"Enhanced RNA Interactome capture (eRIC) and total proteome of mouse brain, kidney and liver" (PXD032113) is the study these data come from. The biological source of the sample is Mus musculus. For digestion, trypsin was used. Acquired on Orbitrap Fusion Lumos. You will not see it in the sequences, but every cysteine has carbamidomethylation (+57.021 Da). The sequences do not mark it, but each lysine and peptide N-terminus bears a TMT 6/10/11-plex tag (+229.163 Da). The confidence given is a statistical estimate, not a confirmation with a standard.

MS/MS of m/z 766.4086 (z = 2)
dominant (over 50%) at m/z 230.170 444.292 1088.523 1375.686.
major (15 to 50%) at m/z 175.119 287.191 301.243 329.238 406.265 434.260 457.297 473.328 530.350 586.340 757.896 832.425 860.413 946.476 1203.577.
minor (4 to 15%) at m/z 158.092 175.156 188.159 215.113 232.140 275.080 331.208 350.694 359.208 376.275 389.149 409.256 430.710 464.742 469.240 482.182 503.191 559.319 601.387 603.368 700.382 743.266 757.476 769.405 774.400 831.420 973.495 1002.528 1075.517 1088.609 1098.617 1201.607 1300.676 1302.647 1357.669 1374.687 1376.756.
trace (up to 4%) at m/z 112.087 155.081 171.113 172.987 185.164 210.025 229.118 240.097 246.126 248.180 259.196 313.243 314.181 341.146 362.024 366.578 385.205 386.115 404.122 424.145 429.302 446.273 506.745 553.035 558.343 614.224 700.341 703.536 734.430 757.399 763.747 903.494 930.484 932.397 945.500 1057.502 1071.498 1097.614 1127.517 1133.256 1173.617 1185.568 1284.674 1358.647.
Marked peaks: 230.17 cleaved tag | 444.29 y4 | 1088.52 b7 | 329.24 b1 | 301.24 a1 | 175.12 y1 | 1203.58 y10 | 860.41 b5 | 457.30 b2 | 586.34 b3 | 757.90 precursor-NH3^2+ | 946.48 y8 | 700.38 b4 | 1201.61 b8 | 215.11 y2-NH3 | 1075.52 y9 | 232.14 y2 | 158.09 y1-NH3 | 389.15 CID internal | 464.74 y8-H2O^2+ | 973.50 b6 | 1300.68 b9 | 275.08 NC internal | 331.21 y3 | 559.32 y5 | 503.19 NCID internal | 558.34 a3 | 1057.50 y9-H2O | 1173.62 a8 | 229.12 ID internal | 757.40 precursor-H2O^2+ | 404.12 ENC internal | 429.30 a2 | 1185.57 y10-H2O | 945.50 a6 | 112.09 imm. R-NH3 | 1071.50 b7-NH3 | 386.12 ENC-H2O internal | 314.18 y3-NH3 | 385.21 DLVG internal
ID: VQENCIDLVGR [firm, 99%]
Modifications: only the fixed ones
Error: -0.0 ppm
Share of listed intensity explained: 55%
Protein's organism: Mus musculus
Order not shown by the fragments: none